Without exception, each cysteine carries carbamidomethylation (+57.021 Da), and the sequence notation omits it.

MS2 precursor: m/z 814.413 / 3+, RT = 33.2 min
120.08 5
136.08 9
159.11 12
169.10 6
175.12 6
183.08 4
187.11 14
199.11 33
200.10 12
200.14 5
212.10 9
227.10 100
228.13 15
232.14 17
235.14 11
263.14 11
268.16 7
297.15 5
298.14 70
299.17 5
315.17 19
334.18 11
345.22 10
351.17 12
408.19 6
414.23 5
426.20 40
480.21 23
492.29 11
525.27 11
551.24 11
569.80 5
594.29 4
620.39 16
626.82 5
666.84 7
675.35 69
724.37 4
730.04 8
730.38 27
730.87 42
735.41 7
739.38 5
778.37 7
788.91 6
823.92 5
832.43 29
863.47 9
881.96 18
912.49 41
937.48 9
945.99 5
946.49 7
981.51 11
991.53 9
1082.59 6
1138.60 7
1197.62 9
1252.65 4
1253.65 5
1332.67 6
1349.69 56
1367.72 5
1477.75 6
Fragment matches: y1 (175.12) | y2 (232.14) | y3 (345.22) | y4 (492.29) | y5 (620.39) | y6 (735.41) | y7 (863.47) | y8 (991.53) | y9 (1138.60) | y9^2 (569.80) | y10 (1252.65) | y10^2 (626.82) | y11 (1349.69) | y11^2 (675.35) | y12 (1477.75) | y12^2 (739.38) | y13^2 (788.91) | y14^2 (832.43) | y15^2 (881.96) | y16^2 (945.99) | y17^2 (981.51) | y19^3 (730.04) | b2 (183.08) | b4 (351.17) | b5 (480.21) | b6 (551.24) | b8 (778.37) | y11-17 (1332.67) | y11-17^2 (666.84) | y12-18^2 (730.38) | y12-17^2 (730.87) | y14-17^2 (823.92) | y16-17^2 (937.48) | internal-VS-28 (159.11) | internal-AP (169.10) | internal-VS (187.11) | internal-PE-28 (199.11) | internal-AQ (200.10) | internal-QV-28 (200.14) | internal-PN (212.10) | internal-PE (227.10) | internal-QV (228.13) | internal-QVS-18 (297.15) | internal-APE (298.14) | internal-AQV (299.17) | internal-QVS (315.17) | internal-QVSV (414.23) | internal-PEAQ (426.20) | internal-PEAQV (525.27) | imm F (120.08) | y16^2 13C (946.49) | y10 13C (1253.65)
Sequence: (pyro)-QAAPEAQVSVQPNFQQDKFLGR (confident)
Theoretical neutral mass: 2440.2135 Da
Explained intensity: 87%
Bonds covered: 20 of 21
From protein: Prostaglandin-H2 D-isomerase (PTGDS, P41222)
Residues: 21-42

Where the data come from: Organism(s): Homo sapiens. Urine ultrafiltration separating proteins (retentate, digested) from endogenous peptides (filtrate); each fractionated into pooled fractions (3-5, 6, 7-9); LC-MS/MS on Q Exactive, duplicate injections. The sample: material: urine; clinical group: healthy; extract: protein fraction (ultrafiltration retentate, digested); fraction: fraction 3-5; method: LC-MS/MS, Q Exactive. The data were collected using HCD fragmentation.